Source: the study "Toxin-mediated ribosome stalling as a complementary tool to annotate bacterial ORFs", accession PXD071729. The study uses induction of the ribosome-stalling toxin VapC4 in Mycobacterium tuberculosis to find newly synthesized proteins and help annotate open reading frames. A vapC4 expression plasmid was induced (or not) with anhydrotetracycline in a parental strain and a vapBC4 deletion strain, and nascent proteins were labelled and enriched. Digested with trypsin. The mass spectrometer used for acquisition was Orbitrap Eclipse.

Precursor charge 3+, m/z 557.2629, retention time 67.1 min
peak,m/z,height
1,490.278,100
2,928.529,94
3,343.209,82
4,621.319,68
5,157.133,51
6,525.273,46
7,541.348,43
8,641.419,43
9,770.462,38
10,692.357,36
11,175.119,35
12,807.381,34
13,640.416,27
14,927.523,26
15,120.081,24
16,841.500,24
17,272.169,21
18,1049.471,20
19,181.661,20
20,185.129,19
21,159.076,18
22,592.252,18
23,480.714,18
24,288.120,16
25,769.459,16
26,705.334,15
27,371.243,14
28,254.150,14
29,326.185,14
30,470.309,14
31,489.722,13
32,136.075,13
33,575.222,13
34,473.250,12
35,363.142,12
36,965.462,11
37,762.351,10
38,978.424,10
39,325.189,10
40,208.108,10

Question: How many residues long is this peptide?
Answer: Number of residues: 15.

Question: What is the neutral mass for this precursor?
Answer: The value is 1668.767 Da, the product of (m/z − 1.00728) and 3.

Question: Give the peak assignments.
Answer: 175.119 = y(1) +R; 343.209 = y(3) +PA; 490.278 = y(4) +F; 621.319 = y(5) +M; 692.357 = y(6) +A; 807.381 = y(7) +D; 965.462 = y(9) +GT; 592.252 = b(5); 705.334 = b(6) +I; 762.351 = b(7) +G; 978.424 = b(9) +TD; 489.722 = b(9)++; 1049.471 = b(10) +A; 326.185 = y(3)-NH3; 473.250 = y(4)-NH3; 363.142 = b(3)-H2O; 575.222 = b(5)-NH3; 480.714 = b(9)-H2O++; 159.076 = int. GT; 288.120 = int. TDA; 325.189 = int. PNI; 120.081 = imm F

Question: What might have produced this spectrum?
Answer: QDHPNIGTDAMFPAR
Match probability: 0.99
Runners-up: none
Another precursor seems to contribute: ALSAEVAVVPR/2 at m/z 556.33, with 185.129 = b(2); 371.243 = y(3); 470.309 = y(4); 541.348 = y(5); 640.416 = y(6); 769.459 = y(7); 927.523 = y(9)